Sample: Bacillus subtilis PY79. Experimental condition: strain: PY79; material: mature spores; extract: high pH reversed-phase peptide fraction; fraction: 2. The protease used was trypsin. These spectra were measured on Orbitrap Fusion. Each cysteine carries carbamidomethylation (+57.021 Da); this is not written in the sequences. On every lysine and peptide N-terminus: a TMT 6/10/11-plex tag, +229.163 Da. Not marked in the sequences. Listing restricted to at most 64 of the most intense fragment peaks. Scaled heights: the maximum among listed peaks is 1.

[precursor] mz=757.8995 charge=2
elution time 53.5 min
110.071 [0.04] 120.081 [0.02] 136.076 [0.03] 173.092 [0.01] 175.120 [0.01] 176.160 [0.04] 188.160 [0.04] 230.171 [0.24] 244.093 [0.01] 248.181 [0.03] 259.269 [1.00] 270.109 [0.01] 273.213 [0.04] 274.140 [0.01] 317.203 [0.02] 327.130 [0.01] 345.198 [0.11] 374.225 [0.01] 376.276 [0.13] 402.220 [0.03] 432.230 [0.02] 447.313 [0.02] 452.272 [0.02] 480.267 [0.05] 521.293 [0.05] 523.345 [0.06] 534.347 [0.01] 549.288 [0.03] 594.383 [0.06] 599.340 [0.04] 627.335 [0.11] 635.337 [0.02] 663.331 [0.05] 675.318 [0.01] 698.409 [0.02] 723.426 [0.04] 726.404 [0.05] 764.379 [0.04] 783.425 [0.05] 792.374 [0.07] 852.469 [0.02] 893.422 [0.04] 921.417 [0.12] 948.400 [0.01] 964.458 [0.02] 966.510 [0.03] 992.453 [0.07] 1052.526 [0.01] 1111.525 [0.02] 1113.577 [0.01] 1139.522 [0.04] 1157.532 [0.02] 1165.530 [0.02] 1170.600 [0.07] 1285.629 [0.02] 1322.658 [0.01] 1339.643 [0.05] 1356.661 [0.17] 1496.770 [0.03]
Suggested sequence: DGFNEEAFK, near certain
Theoretical neutral mass: 1513.7819 Da; Error: +1.7 ppm; Share of listed intensity explained: 41%; Bond coverage: 8 of 8; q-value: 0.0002; Protein match: Putative antitoxin YutD (yutD, O32127); Organism: Bacillus subtilis; Precursor neutral mass: 1513.784 Da; Stretches of unproven order: none
Interpreted peaks: 376.276 y1 | 523.345 y2 | 594.383 y3 | 723.426 y4 | 852.469 y5 | 966.510 y6 | 1113.577 y7 | 1170.600 y8 | 345.198 b1 | 402.220 b2 | 549.288 b3 | 663.331 b4 | 792.374 b5 | 921.417 b6 | 992.453 b7 | 1139.522 b8 | 317.203 a1 | 374.225 a2 | 521.293 a3 | 635.337 a4 | 764.379 a5 | 893.422 a6 | 964.458 a7 | 1111.525 a8 | 120.081 immonium F | 230.171 cleaved tag